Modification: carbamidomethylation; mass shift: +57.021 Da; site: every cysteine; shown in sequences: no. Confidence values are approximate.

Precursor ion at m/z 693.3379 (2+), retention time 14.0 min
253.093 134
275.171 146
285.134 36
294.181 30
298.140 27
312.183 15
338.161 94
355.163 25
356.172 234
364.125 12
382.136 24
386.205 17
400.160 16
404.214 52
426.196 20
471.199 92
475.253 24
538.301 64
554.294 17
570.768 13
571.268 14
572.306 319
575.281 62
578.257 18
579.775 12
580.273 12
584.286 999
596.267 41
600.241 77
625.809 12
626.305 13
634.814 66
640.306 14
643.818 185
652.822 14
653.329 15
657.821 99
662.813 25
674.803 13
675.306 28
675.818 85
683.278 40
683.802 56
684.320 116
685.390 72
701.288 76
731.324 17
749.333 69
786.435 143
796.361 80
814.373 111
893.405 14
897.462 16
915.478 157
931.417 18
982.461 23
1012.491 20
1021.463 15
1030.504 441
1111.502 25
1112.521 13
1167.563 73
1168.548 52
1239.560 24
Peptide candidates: {"AFHDETLPAEGAK": "near certain, 99%"}
Mods: none | Chemical formula: C61H92N16O21 | Mass error: -0.8 ppm | Backbone bonds with an ion: 11 of 12 | Source protein: Phosphomethylpyrimidine synthase (thiC, Q1D4L3) | Protein positions: 556-568 | Protein's organism: Myxococcus xanthus | Residues the ladder does not order: G11-A12
Interpreted peaks: 253.093: internal HD, 275.171: y3, 285.134: internal FH, 298.140: internal PAE, 338.161: b3-H2O, 355.163: internal PAEG, 356.172: b3, 364.125: internal HDE-H2O, 382.136: internal HDE, 386.205: y4-H2O, 400.160: internal FHD, 404.214: y4, 426.196: internal PAEGA, 471.199: b4, 475.253: y5, 554.294: y6-H2O, 572.306: y6, 575.281: y11-H2O(2+), 584.286: y11(2+), 600.241: b5, 657.821: y12(2+), 683.278: b6-H2O, 685.390: y7, 701.288: b6, 786.435: y8, 796.361: b7-H2O, 814.373: b7, 897.462: y9-H2O, 915.478: y9, 982.461: b9, 1012.491: y10-H2O, 1030.504: y10, 1111.502: b10, 1167.563: y11, 1239.560: b12

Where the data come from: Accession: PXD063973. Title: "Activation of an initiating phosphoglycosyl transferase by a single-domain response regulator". organism=Myxococcus xanthus DK 1622. Proteins were digested with trypsin. Instrument and fragmentation method: Orbitrap Exploris 480, HCD.